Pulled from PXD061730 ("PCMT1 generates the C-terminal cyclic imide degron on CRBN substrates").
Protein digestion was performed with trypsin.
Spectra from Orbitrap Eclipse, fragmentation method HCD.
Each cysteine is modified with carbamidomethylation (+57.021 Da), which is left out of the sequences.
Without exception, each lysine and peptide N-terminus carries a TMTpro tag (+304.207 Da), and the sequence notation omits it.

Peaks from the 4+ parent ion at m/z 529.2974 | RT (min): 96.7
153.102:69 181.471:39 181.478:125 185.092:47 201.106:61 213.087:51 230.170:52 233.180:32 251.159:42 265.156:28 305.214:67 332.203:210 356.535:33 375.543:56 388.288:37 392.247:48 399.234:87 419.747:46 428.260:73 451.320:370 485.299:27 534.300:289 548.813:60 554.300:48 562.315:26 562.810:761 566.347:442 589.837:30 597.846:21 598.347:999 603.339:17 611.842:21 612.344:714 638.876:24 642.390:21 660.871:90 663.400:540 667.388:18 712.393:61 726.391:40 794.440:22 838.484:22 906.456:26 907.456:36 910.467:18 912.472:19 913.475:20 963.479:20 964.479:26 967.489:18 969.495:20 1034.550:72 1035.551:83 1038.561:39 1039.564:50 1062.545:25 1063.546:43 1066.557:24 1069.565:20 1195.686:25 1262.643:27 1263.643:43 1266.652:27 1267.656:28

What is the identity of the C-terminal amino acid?
K, lysine.

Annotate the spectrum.
185.092  int. PD-CO
213.087  int. PD
265.156  b2^2+
305.214  whole tag
332.203  y3^2+
356.535  b7^3+
375.543  b8^3+
392.247  b1
419.747  b5-NH3^2+
428.260  b5^2+
451.320  y1
534.300  b7^2+
554.300  b8-NH3^2+
562.810  b8^2+
566.347  y2
603.339  b9-H2O^2+
612.344  b9^2+
642.390  b3
660.871  b10^2+
663.400  y3
726.391  b11^2+
794.440  y4
838.484  b5-NH3

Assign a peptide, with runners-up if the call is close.
SHLGRPDGVPMPDK (almost certain)